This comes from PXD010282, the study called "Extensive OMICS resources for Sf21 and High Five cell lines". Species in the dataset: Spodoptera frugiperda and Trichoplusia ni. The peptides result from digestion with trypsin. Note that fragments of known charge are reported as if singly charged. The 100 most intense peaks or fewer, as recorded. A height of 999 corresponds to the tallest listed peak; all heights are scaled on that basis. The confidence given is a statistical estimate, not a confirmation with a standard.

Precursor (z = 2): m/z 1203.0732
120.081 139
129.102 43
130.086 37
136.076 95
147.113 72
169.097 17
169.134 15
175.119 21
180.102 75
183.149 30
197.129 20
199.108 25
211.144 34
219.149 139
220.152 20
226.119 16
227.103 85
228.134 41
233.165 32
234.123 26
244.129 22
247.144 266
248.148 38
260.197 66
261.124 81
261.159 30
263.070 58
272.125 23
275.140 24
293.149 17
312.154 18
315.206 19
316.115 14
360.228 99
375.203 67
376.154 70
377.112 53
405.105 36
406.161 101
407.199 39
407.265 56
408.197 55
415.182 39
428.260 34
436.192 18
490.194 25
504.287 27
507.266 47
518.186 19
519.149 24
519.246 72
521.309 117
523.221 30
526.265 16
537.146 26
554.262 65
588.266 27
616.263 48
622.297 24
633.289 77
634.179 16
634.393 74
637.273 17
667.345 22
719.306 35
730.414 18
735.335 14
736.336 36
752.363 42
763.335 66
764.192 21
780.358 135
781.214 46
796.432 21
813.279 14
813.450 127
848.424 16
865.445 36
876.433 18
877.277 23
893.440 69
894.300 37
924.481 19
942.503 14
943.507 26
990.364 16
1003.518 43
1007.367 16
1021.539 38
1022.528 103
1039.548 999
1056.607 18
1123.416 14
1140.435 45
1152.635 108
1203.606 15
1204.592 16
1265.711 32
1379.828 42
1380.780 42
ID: unknown
Neutral mass: 2404.132 Da